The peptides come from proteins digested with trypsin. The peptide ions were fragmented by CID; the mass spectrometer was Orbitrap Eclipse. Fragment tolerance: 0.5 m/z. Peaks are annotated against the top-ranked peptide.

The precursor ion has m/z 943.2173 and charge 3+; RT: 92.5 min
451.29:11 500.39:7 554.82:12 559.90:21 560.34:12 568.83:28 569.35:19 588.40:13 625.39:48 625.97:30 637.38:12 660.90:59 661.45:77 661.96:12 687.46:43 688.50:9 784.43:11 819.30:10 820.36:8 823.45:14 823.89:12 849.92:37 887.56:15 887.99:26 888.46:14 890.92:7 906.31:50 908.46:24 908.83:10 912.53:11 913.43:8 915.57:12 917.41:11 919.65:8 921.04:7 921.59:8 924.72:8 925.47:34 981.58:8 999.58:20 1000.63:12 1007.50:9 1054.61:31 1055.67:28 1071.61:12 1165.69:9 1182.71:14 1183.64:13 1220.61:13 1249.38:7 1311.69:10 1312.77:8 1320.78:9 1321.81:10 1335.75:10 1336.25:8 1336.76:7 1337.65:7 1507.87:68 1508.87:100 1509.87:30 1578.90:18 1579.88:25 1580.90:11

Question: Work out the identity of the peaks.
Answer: 500.39 y4 | 1054.61 y10 | 1182.71 y11 | 1311.69 y12 | 1507.87 y14 | 1578.90 y15 | 588.40 b3 | 687.46 b4 | 784.43 b5 | 912.53 b7 | 999.58 b8 | 568.83 b9++ | 625.39 b10++ | 1320.78 b11 | 660.90 b11++ | 823.89 b14++ | 887.99 b15++ | 1007.50 b18++ | 1165.69 y11-NH3 | 981.58 b8-H2O | 688.50 b4 isotope | 913.43 b7 isotope | 1000.63 b8 isotope | 1183.64 y11 isotope | 1312.77 y12 isotope

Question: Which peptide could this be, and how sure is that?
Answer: [TMTpro]-LAVVPGASHLAPVEQPAAVTDLLVR [firm]

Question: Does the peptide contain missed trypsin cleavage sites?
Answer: No, none.

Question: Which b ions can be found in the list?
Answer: b3, b4, b5, b7, b8, b9, b10, b11, b14, b15 and b18.